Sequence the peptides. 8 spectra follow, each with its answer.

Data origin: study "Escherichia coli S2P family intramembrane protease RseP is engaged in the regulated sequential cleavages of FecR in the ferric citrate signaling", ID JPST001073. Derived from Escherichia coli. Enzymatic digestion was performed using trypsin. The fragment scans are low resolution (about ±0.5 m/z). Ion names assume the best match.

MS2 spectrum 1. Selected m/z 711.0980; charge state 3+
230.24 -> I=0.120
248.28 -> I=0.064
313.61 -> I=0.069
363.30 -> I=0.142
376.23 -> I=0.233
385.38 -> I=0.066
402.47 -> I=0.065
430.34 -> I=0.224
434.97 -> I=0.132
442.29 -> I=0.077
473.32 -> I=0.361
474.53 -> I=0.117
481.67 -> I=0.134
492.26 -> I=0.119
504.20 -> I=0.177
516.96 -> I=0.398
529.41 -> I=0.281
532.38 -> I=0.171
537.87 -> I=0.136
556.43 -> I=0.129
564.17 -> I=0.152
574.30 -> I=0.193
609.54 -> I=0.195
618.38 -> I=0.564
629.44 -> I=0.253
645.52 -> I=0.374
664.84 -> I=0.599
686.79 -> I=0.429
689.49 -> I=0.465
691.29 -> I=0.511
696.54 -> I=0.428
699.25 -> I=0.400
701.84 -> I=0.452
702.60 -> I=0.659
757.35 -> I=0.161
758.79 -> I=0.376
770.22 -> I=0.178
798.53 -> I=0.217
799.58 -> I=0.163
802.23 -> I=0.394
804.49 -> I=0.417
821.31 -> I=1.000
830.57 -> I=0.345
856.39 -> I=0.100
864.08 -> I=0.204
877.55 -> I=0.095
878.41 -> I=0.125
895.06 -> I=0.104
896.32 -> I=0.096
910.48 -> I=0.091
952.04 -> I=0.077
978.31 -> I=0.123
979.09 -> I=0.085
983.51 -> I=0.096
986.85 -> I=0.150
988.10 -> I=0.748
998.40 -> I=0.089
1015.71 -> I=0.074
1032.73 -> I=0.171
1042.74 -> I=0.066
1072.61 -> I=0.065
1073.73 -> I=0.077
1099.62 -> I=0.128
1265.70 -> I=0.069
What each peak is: 385.38 y3; 1032.73 y9; 516.96 y9++; 802.23 y15++; 430.34 b2; 529.41 b3; 313.61 b4++; 1099.62 b9; 699.25 b12++; 1015.71 y9-NH3; 402.47 a2
ID: [TMT6plex]-TVVPVSSVTPVTPPRPLR
How sure: highly likely
Alternatives: none close
Mods: a TMT 6/10/11-plex tag on the N-terminus
Molecular formula: C94[13C]4H168N25[15N]O26
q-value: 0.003
Protein match: Protein TraV (traV, P41069)
Taxon: Escherichia coli

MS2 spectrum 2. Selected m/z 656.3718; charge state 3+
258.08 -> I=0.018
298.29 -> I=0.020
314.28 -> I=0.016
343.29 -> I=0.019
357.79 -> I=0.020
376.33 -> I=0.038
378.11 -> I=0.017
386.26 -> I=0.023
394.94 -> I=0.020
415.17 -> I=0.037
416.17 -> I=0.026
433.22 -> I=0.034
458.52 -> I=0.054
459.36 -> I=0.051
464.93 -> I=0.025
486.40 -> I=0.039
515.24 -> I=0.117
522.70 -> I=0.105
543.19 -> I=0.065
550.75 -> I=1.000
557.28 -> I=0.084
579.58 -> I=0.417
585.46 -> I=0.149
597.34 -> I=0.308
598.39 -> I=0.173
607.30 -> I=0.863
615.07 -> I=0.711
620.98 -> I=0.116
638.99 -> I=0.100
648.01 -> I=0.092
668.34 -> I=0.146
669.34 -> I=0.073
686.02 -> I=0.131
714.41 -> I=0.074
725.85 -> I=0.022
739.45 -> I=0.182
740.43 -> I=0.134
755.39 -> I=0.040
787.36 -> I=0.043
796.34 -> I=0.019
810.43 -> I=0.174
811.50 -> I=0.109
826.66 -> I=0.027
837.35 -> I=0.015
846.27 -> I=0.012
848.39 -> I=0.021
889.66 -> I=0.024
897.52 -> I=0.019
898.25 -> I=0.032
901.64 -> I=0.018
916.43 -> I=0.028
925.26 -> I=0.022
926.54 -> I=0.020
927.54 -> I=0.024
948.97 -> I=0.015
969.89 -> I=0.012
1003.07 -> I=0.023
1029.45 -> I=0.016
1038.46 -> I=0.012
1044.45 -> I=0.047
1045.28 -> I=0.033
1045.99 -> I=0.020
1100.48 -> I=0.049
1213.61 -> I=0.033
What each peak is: 597.34 y5; 668.34 y6; 739.45 y7; 810.43 y8; 543.19 b3; 787.36 b5; 916.43 b6; 1044.45 b7; 522.70 b7++; 579.58 b8++; 615.07 b9++; 686.02 b11++; 515.24 a3; 669.34 y6 isotope; 811.50 y8 isotope; 1045.28 b7 isotope
ID: [TMT6plex]-AEIDEEQLAAAPVIIR
How sure: highly likely
Alternatives: none close
Mods: a TMT 6/10/11-plex tag on the N-terminus
Molecular formula: C84[13C]4H148N21[15N]O28
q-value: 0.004
Protein match: Arginine--tRNA ligase (argS, Q8XCH2)
Taxon: Escherichia coli

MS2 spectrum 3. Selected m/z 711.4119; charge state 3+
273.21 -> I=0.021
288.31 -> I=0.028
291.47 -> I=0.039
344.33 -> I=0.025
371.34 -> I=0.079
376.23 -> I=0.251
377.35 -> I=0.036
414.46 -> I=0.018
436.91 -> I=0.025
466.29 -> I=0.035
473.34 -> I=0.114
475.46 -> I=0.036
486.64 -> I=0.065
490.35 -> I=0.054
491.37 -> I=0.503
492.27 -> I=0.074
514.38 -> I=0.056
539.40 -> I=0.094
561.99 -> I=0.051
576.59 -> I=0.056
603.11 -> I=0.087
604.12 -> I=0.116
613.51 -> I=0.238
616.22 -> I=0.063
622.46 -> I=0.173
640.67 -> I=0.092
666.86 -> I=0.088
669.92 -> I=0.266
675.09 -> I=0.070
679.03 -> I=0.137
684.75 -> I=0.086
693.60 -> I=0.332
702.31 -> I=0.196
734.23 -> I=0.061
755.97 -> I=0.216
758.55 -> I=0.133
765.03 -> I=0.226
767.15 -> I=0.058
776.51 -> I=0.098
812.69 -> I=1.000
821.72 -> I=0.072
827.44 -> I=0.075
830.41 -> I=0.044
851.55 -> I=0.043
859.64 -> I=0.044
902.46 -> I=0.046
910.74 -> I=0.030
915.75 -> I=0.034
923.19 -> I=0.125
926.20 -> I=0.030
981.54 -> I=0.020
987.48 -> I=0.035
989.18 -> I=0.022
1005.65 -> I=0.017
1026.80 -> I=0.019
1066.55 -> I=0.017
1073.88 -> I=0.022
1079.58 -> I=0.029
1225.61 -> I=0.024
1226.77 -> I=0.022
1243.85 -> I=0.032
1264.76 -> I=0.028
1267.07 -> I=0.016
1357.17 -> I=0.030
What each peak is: 376.23 y1; 491.37 y2; 776.51 y5; 604.12 y9++; 514.38 b7++; 1243.85 b9; 622.46 b9++; 679.03 b10++; 765.03 b12++; 821.72 b13++; 473.34 y2-H2O; 758.55 y5-H2O; 1225.61 b9-H2O; 613.51 b9-H2O++; 669.92 b10-H2O++; 755.97 b12-H2O++; 812.69 b13-H2O++; 377.35 y1 isotope; 492.27 y2 isotope; 1226.77 b9-H2O isotope
ID: [TMT6plex]-LVQQDLTDTLATLDK[TMT6plex]
How sure: highly likely
Alternatives: none close
Mods: a TMT 6/10/11-plex tag on the N-terminus and a TMT 6/10/11-plex tag on K15
Molecular formula: C88[13C]8H164N20[15N]2O31
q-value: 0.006
Protein match: Mechanosensitive channel MscK (mscK, P77338)
Taxon: Escherichia coli

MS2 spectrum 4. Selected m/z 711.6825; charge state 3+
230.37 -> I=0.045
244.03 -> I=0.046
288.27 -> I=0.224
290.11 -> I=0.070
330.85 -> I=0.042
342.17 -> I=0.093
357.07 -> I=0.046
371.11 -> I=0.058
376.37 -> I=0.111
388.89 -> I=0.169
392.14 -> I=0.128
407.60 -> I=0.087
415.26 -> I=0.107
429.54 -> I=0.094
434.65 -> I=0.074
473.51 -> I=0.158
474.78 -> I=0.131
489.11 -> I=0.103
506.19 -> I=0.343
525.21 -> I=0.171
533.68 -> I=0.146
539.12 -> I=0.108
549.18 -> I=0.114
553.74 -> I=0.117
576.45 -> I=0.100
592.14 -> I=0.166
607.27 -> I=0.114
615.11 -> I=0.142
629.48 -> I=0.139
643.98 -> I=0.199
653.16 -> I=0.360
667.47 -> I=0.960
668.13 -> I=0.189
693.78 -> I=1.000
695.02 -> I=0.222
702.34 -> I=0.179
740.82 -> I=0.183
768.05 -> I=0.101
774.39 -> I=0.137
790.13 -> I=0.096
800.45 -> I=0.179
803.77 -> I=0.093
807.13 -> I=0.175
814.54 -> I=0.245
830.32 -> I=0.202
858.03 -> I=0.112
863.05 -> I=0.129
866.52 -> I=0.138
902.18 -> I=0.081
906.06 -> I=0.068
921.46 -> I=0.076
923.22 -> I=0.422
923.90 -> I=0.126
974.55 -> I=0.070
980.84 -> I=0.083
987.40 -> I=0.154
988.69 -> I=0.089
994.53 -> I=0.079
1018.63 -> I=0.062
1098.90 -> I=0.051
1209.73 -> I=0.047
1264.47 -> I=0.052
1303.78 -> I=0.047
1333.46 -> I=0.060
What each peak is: 290.11 y2; 506.19 y4; 653.16 y5; 800.45 y6; 1303.78 y10; 830.32 b6; 553.74 b8++; 1333.46 b10; 667.47 b10++; 740.82 b11++; 814.54 b12++; 858.03 b13++; 489.11 y4-NH3 or b7++
ID: [TMT6plex]-EAAESLFENLFFSEDR
How sure: highly likely
Alternatives: none close
Mods: a TMT 6/10/11-plex tag on the N-terminus
Molecular formula: C93[13C]4H142N21[15N]O32
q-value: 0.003
Protein match: DNA-directed RNA polymerase subunit beta (rpoB, P0A8V4)
Taxon: Escherichia coli

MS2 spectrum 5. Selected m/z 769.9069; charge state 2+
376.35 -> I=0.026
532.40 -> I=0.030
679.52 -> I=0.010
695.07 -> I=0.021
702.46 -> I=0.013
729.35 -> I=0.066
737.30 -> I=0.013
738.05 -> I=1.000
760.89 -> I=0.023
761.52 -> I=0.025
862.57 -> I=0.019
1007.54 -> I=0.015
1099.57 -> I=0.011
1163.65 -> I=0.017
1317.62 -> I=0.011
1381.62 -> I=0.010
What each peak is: 376.35 y1; 532.40 y3; 862.57 y6; 1007.54 b7; 1163.65 b9; 760.89 precursor-H2O++
ID: [TMT6plex]-NGM[Oxidation]EC[Carbamidomethyl]GIGVK[TMT6plex]
How sure: highly likely
Alternatives: none close
Mods: a TMT 6/10/11-plex tag on the N-terminus, oxidation on M3, carbamidomethylation on C5 and a TMT 6/10/11-plex tag on K10
Molecular formula: C58[13C]8H113N15[15N]2O20S2
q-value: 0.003
Protein match: Translation initiation factor IF-2 (infB, P0A706)
Taxon: Escherichia coli

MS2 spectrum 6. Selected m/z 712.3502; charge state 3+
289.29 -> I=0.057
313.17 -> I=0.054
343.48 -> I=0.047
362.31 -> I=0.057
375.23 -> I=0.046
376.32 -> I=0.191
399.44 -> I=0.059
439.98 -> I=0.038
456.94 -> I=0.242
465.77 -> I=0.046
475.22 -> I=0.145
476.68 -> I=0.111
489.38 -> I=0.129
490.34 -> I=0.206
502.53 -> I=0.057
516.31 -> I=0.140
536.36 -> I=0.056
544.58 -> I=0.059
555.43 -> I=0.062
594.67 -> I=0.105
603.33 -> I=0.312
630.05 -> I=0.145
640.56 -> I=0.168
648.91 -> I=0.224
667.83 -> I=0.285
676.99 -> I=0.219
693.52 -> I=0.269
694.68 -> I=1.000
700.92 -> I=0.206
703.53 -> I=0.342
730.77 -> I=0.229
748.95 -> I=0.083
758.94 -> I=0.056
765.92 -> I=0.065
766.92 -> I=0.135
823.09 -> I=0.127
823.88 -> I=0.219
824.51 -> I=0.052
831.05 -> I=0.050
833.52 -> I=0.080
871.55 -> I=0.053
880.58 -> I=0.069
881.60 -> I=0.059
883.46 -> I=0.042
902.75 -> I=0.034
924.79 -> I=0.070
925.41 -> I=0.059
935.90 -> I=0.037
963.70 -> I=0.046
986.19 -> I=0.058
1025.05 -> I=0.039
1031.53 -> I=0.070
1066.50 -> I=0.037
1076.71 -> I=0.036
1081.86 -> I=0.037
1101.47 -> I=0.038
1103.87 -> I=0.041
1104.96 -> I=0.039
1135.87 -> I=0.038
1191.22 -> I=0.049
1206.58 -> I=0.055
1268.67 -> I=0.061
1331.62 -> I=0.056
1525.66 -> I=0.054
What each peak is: 289.29 y2; 475.22 y3; 603.33 y4; 1031.53 b8; 516.31 b8++; 766.92 b12++; 831.05 b13++; 594.67 y9-H2O++ or y9-NH3++
ID: [TMT6plex]-DDAGQTLTTDWVQWNR
How sure: highly likely
Alternatives: none close
Mods: a TMT 6/10/11-plex tag on the N-terminus
Molecular formula: C90[13C]4H140N25[15N]O31
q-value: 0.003
Protein match: Outer membrane protein assembly factor BamC (bamC, P0A903)
Taxon: Escherichia coli

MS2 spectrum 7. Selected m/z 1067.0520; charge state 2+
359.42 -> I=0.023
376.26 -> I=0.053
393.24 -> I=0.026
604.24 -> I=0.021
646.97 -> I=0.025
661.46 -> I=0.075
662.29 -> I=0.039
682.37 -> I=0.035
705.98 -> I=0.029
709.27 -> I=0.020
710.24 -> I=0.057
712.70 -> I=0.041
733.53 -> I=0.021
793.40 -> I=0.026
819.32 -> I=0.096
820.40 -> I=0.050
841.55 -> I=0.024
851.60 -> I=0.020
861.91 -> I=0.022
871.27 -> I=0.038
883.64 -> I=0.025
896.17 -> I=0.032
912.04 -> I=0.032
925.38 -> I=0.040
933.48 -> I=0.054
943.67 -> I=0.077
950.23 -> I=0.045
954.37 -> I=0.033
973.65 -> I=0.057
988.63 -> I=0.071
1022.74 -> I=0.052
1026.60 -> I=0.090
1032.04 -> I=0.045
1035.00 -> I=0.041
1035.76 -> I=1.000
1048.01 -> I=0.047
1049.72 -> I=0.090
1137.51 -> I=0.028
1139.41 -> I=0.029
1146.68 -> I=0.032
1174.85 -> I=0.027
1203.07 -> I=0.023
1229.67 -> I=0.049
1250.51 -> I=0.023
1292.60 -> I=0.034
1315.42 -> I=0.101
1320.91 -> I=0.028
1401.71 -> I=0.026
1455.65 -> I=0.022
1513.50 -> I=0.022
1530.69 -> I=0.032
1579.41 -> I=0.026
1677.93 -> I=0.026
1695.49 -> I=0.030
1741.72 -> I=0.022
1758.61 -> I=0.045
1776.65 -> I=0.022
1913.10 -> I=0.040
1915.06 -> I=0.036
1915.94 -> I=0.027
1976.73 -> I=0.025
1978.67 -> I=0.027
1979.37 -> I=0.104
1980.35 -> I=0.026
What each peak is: 376.26 y1; 604.24 y3; 661.46 y4; 819.32 y6; 1292.60 y10; 646.97 y10++; 393.24 b1; 710.24 b4; 841.55 b5; 988.63 b6; 1401.71 b10; 1455.65 b11-NH3; 682.37 a4; 662.29 y4 isotope; 820.40 y6 isotope
ID: [TMT6plex]-YSTEMM[Oxidation]NVISAGLDK[TMT6plex]
How sure: highly likely
Alternatives: none close
Mods: a TMT 6/10/11-plex tag on the N-terminus, oxidation on M6 and a TMT 6/10/11-plex tag on K15
Molecular formula: C86[13C]8H155N19[15N]2O30S2
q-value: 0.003
Protein match: Outer membrane protein assembly factor BamC (bamC, P0A903)
Taxon: Escherichia coli

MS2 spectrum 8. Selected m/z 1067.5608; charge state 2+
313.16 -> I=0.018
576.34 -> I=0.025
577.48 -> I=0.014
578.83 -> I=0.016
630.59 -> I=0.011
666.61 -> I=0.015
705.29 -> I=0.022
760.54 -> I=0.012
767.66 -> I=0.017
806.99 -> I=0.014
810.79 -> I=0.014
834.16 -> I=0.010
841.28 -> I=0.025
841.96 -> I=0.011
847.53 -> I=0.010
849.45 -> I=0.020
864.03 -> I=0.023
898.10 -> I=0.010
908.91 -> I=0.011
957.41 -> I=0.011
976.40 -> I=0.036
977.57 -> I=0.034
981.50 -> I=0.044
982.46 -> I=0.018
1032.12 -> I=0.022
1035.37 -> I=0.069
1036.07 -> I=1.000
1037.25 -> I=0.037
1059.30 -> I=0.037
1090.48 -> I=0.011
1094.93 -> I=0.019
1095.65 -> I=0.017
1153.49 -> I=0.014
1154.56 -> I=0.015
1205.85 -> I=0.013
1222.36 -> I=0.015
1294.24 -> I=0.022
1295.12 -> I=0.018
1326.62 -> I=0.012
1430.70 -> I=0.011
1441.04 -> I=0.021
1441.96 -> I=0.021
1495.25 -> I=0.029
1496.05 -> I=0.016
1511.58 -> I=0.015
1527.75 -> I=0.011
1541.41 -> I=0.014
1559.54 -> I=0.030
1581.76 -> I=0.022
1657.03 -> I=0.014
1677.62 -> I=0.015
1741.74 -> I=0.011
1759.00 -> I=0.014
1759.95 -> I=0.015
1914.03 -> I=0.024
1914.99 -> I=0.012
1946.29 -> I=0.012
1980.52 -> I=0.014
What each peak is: 576.34 y3; 705.29 y4; 981.50 y6; 841.28 b5; 982.46 y6 isotope
ID: [TMT6plex]-M[Oxidation]TESFAQLFEESLK[TMT6plex]
How sure: highly likely
Alternatives: none close
Mods: a TMT 6/10/11-plex tag on the N-terminus, oxidation on M1 and a TMT 6/10/11-plex tag on K14
Molecular formula: C90[13C]8H154N18[15N]2O30S
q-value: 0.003
Protein match: Small ribosomal subunit protein bS1 (rpsA, P0AG69)
Taxon: Escherichia coli